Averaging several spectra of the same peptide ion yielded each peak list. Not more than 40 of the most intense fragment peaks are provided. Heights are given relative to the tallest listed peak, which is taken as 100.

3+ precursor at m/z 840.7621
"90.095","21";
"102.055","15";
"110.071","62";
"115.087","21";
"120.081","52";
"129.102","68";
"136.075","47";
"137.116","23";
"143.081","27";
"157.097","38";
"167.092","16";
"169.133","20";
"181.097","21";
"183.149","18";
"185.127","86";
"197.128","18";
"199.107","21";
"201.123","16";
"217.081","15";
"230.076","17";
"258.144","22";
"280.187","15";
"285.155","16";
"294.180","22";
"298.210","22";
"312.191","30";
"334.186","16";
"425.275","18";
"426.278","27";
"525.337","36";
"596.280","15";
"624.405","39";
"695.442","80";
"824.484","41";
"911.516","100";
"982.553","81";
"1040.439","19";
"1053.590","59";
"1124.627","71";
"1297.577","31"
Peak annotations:
  185.13 y1
  298.21 y2
  525.34 y4
  624.41 y5
  695.44 y6
  824.48 y7
  911.52 y8
  982.55 y9
  1053.59 y10
  1124.63 y11
  157.10 b2
  258.14 b3
  1297.58 b13
  129.10 a2
  115.09 internal-AA-CO
  143.08 internal-AA
  169.13 internal-PV-CO
  181.10 internal-TP-H2O
  197.13 internal-PV
  199.11 internal-TP
  201.12 internal-VT
  217.08 internal-SE
  230.08 internal-ND
  285.16 internal-AVN
  334.19 internal-PVH
  596.28 internal-PVHFD
  102.06 immonium E
  110.07 immonium H
  120.08 immonium F
Best candidate: GVTPVHFDSANDGVAAASEAVNLLR(+10.01)
Assignment confidence: almost certain
Mods: a heavy SILAC label on R25; Monoisotopic mass: 2519.2644 Da; Intensity explained: 81%; Protein's organism: Escherichia coli; Residues whose order the peaks leave open: G1-V2, P4-G13, N22-L23

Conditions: The sample was sourced from Escherichia coli. Fragmented by HCD.